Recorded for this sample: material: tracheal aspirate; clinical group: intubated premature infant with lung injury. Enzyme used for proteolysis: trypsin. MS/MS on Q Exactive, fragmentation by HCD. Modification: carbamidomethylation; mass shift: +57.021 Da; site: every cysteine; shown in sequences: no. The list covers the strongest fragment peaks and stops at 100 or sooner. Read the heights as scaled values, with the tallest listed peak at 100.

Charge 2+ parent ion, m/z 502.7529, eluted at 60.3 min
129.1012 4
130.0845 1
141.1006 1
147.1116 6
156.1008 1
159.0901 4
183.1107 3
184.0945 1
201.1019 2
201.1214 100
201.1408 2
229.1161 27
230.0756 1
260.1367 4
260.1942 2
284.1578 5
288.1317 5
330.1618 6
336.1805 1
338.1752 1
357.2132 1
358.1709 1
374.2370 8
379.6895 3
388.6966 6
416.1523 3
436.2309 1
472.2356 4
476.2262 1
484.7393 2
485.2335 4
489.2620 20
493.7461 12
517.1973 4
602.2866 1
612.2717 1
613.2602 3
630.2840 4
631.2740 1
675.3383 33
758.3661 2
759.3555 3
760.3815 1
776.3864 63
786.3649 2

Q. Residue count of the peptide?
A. It contains 8 residues.

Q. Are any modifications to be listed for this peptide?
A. No.

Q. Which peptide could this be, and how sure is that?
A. DLTWDNLK (secure, 99%)

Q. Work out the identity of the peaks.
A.
- 129.1012: y1-H2O
- 130.0845: y1-NH3
- 147.1116: y1
- 159.0901: Imm-W
- 201.1214: a2
- 229.1161: b2
- 230.0756: internal DN
- 260.1367: internal TW-CO
- 260.1942: y2
- 288.1317: internal TW
- 330.1618: b3
- 338.1752: y5++
- 357.2132: y3-NH3
- 374.2370: y3
- 379.6895: y6-H2O++
- 388.6966: y6++
- 416.1523: internal WDN
- 436.2309: y7-H2O++
- 472.2356: y4-NH3
- 489.2620: y4
- 493.7461: precursor-H2O++
- 517.1973: internal TWDN
- 613.2602: b5-H2O
- 675.3383: y5
- 759.3555: y6-NH3
- 776.3864: y6

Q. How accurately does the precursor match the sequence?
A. The theoretical m/z is 502.7560, which gives an error of -6.2 ppm.

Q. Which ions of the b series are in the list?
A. b2 and b3.